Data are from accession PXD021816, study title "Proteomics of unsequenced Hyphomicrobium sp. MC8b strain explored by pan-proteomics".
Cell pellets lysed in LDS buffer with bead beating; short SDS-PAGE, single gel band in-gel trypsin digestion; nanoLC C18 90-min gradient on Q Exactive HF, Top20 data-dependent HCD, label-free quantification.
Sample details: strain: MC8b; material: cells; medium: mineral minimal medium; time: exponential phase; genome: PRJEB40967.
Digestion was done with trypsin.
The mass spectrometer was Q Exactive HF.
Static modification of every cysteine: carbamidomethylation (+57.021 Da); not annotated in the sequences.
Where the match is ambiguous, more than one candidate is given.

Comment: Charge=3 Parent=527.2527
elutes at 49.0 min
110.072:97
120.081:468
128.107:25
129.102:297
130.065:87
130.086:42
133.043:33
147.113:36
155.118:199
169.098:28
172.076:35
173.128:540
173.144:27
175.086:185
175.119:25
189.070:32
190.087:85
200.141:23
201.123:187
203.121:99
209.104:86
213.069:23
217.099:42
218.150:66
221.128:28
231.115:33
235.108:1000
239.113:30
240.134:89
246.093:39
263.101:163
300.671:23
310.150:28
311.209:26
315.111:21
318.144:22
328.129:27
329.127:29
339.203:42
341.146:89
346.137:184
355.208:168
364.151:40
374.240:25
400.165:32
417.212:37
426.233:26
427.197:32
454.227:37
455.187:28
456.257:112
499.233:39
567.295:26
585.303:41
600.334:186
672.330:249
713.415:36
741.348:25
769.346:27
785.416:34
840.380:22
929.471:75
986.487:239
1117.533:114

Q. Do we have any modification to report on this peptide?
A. Nope.

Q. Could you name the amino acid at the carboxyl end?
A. That is lysine (K).

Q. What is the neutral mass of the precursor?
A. Using (m/z − 1.00728) × 3, the mass is 1578.736 Da.

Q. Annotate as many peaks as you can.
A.
* 147.113 = y1
* 218.150 = y2
* 355.208 = y3
* 456.257 = y4
* 585.303 = y5
* 672.330 = y6
* 785.416 = y7
* 929.471 = y9
* 986.487 = y10
* 1117.533 = y11
* 263.101 = b2
* 364.151 = b3
* 129.102 = y1-18
* 130.086 = y1-17
* 200.141 = y2-18
* 201.123 = y2-17
* 567.295 = y5-18
* 346.137 = b3-18
* 235.108 = a2
* 189.070 = int MG
* 203.121 = int VM-28
* 209.104 = int HA
* 231.115 = int VM
* 239.113 = int TH
* 246.093 = int MGG
* 310.150 = int THA
* 455.187 = int SETH
* 110.072 = immonium H
* 120.081 = immonium F

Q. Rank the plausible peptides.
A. DFTVMGGSLSETHAK
Confidence in the match: 99%

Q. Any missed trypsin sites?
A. There are none.

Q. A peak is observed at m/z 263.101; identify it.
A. You are looking at b2 at m/z 263.101, which corresponds to the first 2 residues (DF), charge 1+.